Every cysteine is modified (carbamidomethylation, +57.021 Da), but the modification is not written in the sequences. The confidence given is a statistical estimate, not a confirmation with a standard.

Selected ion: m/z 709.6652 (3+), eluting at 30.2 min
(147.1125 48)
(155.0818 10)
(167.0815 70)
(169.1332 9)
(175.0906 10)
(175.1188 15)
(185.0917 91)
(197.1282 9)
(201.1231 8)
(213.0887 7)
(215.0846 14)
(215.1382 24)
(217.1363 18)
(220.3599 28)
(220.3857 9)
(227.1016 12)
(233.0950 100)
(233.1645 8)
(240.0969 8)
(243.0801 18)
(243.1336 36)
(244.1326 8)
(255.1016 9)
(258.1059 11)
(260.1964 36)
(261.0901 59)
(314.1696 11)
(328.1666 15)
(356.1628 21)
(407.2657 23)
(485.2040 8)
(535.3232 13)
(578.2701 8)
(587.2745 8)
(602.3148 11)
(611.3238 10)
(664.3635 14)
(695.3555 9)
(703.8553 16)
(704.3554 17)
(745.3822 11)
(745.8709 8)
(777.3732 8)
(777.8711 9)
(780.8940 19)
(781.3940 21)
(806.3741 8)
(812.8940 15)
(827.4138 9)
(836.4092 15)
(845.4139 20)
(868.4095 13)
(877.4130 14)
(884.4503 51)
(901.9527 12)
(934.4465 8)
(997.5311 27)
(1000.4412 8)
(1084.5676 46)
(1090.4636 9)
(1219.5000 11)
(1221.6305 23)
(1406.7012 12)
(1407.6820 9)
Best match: EMIEAM(ox)GGAHSIGYEQFLK
Conf.: 99%
PTMs: oxidation on M6; Theoretical neutral mass: 2125.9813 Da; Bonds covered: 14 of 18; From protein: phosphatidylinositol 3-kinase (PF3D7_0515300, Q8I3V5); Protein positions: 2029-2047; Organism: Plasmodium falciparum
Ion assignments: y1 (147.1125); y2 (260.1964); y3 (407.2657); y4 (535.3232); y5 (664.3635); y7 (884.4503); y8 (997.5311); y9 (1084.5676); y10 (1221.6305); y10²⁺ (611.3238); y13 (1406.7012); y13²⁺ (703.8553); y14²⁺ (777.3732); y15²⁺ (812.8940); y16²⁺ (877.4130); b2 (261.0901); y10-H2O²⁺ (602.3148); y15-CH4SO²⁺ (780.8940); y16-CH4SO²⁺ (845.4139); y16-H2O²⁺ (868.4095); b2-H2O (243.0801); b3-H2O (356.1628); b4-H2O (485.2040); a2 (233.0950); internal-SI (201.1231); internal-IE-CO (215.1382); internal-EQ-H2O (240.0969); internal-IE (243.1336); internal-EQ (258.1059); internal-IEA (314.1696); y13²⁺ iso1 (704.3554); y14²⁺ iso1 (777.8711); y15-CH4SO²⁺ iso1 (781.3940)

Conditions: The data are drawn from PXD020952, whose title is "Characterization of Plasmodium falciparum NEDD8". Sample origin: Plasmodium falciparum D10. Sample conditions: strain: D10; material: asexual erythrocytic stage parasites (saponin-isolated); treatment: anti-HA immunoprecipitation; medium: RPMI1640-albumax in human erythrocytes; time: asynchronous culture; extract: anti-HA immunoprecipitate, in-gel trypsin digest. Enzymatic digestion was performed using trypsin. Acquired on Q Exactive HF with HCD.